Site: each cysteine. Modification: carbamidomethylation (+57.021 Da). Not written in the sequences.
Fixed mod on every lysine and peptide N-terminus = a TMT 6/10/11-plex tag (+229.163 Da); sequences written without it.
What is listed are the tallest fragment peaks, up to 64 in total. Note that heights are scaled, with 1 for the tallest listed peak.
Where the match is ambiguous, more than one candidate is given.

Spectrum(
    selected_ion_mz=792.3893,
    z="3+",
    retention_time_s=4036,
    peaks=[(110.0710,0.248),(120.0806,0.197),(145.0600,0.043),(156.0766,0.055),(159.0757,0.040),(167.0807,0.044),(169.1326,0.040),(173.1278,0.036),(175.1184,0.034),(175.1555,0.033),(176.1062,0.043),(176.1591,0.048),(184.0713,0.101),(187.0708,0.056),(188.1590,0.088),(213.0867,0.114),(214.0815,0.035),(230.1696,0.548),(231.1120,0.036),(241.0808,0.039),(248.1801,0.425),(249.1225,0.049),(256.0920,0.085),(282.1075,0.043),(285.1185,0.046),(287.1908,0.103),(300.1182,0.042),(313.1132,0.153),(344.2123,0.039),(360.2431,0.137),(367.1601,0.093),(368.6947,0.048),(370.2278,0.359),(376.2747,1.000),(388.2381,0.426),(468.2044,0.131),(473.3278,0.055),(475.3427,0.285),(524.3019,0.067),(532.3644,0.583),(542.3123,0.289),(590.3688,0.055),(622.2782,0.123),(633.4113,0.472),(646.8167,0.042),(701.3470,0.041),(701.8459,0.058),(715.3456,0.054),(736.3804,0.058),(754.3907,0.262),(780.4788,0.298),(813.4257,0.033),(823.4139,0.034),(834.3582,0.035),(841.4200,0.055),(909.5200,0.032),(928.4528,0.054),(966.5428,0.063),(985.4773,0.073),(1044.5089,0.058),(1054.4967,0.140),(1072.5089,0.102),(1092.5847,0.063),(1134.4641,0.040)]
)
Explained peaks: imm F 120.08, int. SG 145.06, int. TG 159.08, int. GE 187.07, int. PD 213.09, intact tag 230.17, int. FT-H2O 231.11, int. FT 249.12, int. PDS-H2O 282.11, b1 287.19, int. PDS 300.12, a2 360.24, int. PGPD 367.16, b2-H2O 370.23, y1 376.27, b2 388.24, y2 475.34, b4-H2O 524.30, y3 532.36, b4 542.31, y4 633.41, y12-H2O++ 715.35, b6-H2O 736.38, b6 754.39, y5 780.48, a7 813.43, b7-H2O 823.41, b7 841.42, y6 909.52, b8 928.45, y7 966.54, b9 985.48, a10 1044.51, b10-H2O 1054.50, b10 1072.51, y9-H3PO4 1092.58
Sequence: GTPGPDSSGSLGS(+79.97)GEFTGVK
Probability: 0.90
Close rivals: GTPGPDSSGS(+79.97)LGSGEFTGVK (confidence 0.05)
Modifications: phosphorylation on S13; Monoisotopic mass: 2374.1459 Da; Mass error: +0.1 ppm; Explained intensity: 74%; Cleavages seen: 15 of 19; Protein: Epidermal growth factor receptor substrate 15-like 1 (EPS15L1, Q9UBC2); Organism: Homo sapiens; Residues whose order the peaks leave open: P3-G4, P5-D6, L11-S13

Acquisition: Biological source: Homo sapiens. Cleavage enzyme: trypsin. Analysis was carried out on Q Exactive.